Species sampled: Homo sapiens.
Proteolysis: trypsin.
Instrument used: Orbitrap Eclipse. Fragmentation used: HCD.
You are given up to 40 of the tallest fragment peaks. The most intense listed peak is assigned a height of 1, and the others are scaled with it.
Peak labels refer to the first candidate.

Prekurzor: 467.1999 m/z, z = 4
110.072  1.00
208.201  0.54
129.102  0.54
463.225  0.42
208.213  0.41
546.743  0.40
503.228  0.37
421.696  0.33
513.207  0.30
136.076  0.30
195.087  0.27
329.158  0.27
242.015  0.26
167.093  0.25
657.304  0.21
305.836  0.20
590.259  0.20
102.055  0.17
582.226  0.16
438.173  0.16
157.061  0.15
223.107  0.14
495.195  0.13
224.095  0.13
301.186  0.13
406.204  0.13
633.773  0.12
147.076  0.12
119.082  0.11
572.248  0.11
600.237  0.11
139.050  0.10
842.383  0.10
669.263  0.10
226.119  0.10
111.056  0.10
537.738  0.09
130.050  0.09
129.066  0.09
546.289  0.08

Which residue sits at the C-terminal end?
R, that is, arginine.

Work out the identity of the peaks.
immonium H: 110.072
y5: 463.225
y10++: 546.743
y9++: 503.228
y8++: 421.696
b6: 513.207
immonium Y: 136.076
b2: 195.087
y6++: 329.158
a2: 167.093
y6: 657.304
y11++: 590.259
b7-H2O: 582.226
b5-H2O: 438.173
b6-H2O: 495.195
y4: 406.204
y12++: 633.773
b7: 600.237
y8: 842.383
b8-H2O: 669.263
y10-H2O++: 537.738

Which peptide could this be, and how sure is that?
HGSSSGSSSSYGQH(cam)GSGSR
ID confidence: 0.90

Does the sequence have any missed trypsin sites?
No missed cleavages.

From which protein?
Hornerin (HRNR, Q86YZ3), residues 973 to 991.